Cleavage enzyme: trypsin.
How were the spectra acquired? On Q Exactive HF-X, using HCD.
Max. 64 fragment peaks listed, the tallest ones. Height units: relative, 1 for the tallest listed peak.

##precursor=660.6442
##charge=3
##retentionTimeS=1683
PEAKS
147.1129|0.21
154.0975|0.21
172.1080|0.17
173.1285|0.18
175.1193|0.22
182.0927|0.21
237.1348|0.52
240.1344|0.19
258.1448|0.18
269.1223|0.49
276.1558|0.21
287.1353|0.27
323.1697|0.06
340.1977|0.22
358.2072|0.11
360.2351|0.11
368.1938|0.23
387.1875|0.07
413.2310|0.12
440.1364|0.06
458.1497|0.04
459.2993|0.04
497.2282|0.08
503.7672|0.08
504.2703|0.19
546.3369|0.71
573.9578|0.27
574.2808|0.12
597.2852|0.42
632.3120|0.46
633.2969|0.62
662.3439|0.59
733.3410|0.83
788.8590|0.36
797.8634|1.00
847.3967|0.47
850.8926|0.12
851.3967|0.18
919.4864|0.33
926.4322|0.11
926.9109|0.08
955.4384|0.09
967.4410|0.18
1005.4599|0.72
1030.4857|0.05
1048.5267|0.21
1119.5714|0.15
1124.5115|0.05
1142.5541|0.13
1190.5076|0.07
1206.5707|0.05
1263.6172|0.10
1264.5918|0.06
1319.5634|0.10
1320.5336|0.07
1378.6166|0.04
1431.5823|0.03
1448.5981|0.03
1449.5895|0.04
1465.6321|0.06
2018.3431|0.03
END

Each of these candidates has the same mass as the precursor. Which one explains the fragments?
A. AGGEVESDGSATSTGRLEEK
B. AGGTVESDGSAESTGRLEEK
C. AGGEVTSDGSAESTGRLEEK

B, namely AGGTVESDGSAESTGRLEEK. b and y ions that find a matching peak: 4 for A, 12 for B and 9 for C.

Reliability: almost certain
Fragment ions: {"y1": 147.1129, "y2": 276.1558, "y8": 919.4864, "y9": 1048.5267, "y10": 1119.5714, "y12": 1263.6172, "y12^2": 632.3120, "y14^2": 733.3410, "y15^2": 797.8634, "y16^2": 847.3967, "y18^2": 926.4322, "b4": 287.1353, "y2-H2O": 258.1448, "y3-H2O": 387.1875, "y15-H2O^2": 788.8590, "b4-H2O": 269.1223, "b5-H2O": 368.1938}